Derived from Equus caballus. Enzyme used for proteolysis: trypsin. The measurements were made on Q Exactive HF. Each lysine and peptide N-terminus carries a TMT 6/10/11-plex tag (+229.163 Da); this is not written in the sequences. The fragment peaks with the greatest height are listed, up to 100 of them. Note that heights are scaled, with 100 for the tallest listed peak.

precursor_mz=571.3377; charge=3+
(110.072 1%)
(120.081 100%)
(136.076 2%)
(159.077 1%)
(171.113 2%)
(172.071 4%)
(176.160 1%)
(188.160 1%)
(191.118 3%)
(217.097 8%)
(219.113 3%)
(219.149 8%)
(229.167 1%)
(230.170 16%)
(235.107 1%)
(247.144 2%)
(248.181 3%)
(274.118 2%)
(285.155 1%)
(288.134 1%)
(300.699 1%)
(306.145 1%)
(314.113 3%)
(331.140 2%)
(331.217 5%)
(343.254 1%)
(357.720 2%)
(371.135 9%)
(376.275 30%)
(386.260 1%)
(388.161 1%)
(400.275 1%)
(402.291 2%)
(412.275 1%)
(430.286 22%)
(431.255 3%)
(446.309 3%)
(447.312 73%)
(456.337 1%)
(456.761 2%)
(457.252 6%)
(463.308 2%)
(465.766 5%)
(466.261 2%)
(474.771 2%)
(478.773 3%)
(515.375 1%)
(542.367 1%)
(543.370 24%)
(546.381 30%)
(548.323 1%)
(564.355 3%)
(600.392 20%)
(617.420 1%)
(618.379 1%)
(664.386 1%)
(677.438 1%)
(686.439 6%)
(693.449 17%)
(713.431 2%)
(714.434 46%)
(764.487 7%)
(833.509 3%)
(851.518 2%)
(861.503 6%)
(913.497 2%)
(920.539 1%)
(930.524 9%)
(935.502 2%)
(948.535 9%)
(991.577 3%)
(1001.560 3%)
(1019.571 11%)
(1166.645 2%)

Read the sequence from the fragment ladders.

Precursor m/z 571.3377, charge 3+, neutral mass 1710.991 Da.

The y ions, taken from the C-terminus, build up from water plus a proton (19.018):
y1 376.275: +357.257 = K(+229.16)
y2 447.312: +71.037 = A
y3 546.381: +99.069 = V
y4 693.449: +147.068 = F
y5 764.487: +71.038 = A
y6 851.518: +87.031 = S
Difference between MH+ and the last y ion: 860.48 = a stretch that the mass alone does not identify

The b series is read from the N-terminus and starts from a proton (1.007):
b1 331.217: +330.210 = T with the terminal +229.16
b2 430.286: +99.069 = V
b3 543.370: +113.084 = L/I
b4 600.392: +57.022 = G
b5 714.434: +114.042 = N
b6 861.503: +147.069 = F
b7 948.535: +87.032 = S
b8 1019.571: +71.036 = A
b9 1166.645: +147.074 = F
Spacing between the final b ion and MH+ minus water: 527.34 = a stretch that the mass alone does not identify

The match is TVLGNFSAFVAK (calculated mass 1711.007 Da). The masses do not tell L from I, so that choice is not read from the ladders.

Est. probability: 0.99
Peak labels: 120.081 is Imm-F; 159.077 is int. SA; 171.113 is int. LG; 172.071 is int. GN; 191.118 is int. AF-CO; 217.097 is int. FS-H2O; 219.113 is int. AF; 219.149 is int. FV-CO; 230.170 is cleaved tag; 235.107 is int. FS; 247.144 is int. FV; 285.155 is int. LGN; 288.134 is int. FSA-H2O; 306.145 is int. FSA; 331.217 is b1; 376.275 is y1; 402.291 is a2; 412.275 is b2-H2O; 430.286 is b2; 447.312 is y2; 515.375 is a3; 543.370 is b3; 546.381 is y3; 600.392 is b4; 686.439 is a5; 693.449 is y4; 714.434 is b5; 764.487 is y5; 833.509 is y6-H2O; 851.518 is y6; 861.503 is b6; 920.539 is a7; 930.524 is b7-H2O; 948.535 is b7; 991.577 is a8; 1001.560 is b8-H2O; 1019.571 is b8; 1166.645 is b9